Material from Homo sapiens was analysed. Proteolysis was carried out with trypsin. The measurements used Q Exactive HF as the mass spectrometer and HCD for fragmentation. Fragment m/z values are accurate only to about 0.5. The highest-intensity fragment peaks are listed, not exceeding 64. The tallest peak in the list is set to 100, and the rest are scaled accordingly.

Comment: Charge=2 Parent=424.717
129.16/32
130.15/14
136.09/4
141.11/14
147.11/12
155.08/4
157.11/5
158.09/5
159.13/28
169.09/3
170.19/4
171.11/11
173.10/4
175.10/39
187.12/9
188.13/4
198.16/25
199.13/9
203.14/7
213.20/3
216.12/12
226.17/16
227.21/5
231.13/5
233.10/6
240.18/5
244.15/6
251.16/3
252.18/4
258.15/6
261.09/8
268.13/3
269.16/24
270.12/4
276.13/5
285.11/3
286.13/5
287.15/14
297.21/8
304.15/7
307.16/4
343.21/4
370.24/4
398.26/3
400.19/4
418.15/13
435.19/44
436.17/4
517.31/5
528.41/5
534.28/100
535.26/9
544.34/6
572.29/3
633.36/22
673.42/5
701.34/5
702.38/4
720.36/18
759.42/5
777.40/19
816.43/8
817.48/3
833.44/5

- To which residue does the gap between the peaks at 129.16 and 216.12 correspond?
  Between the peaks lies a gap of 86.96, matching serine (S), for which the residue mass is 87.03.

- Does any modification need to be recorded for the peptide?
  No modification to report.

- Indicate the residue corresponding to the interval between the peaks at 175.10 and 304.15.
  Observed difference: 129.05. Matching residue: glutamate (E). Residue mass: 129.04.

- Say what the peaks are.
  - 175.10: y1 +R
- 304.15: y2 +E
- 435.19: y3 +M
- 534.28: y4 +V
- 633.36: y5 +V
- 720.36: y6 +S
- 777.40: y7 +G
- 129.16: b2 +AG
- 216.12: b3 +S
- 157.11: y1-H2O
- 286.13: y2-H2O
- 418.15: y3-NH3
- 759.42: y7-H2O
- 198.16: b3-H2O
- 297.21: b4-H2O
- 287.15: y2-NH3 or a4
- 436.17: y3 isotope
- 535.26: y4 isotope

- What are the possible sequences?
  AGSVVMER (99%)

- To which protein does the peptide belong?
  Pyridoxal kinase (PDXK, O00764), residues 211 to 218.

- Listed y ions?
  y1, y2, y3, y4, y5, y6 and y7.

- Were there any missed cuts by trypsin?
  The peptide contains none.